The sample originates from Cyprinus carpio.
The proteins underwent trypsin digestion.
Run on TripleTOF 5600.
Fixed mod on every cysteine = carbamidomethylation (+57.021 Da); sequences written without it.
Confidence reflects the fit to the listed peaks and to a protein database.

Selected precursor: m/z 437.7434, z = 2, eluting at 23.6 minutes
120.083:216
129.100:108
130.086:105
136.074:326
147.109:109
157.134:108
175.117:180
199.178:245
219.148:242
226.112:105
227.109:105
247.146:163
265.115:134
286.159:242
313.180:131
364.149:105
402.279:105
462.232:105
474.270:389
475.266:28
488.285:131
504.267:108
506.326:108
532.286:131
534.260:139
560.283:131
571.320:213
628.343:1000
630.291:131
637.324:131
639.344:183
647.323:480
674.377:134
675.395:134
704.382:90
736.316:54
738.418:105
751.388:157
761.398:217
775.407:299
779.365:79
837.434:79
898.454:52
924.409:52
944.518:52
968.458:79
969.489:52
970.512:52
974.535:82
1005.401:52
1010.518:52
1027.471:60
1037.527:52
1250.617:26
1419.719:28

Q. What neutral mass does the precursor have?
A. 873.472 Da, calculated as (m/z − 1.00728) × 2.

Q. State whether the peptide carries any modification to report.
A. Modifications to report: none.

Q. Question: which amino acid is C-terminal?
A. Arginine, symbol R.

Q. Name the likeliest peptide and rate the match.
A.
- VFGPGLER: confident

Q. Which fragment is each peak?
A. 120.083 [immonium F]; 175.117 [y_1]; 219.148 [a_2]; 247.146 [b_2]; 286.159 [y_5^2+]; 474.270 [y_4]; 571.320 [b_6]; 628.343 [y_6]; 775.407 [y_7]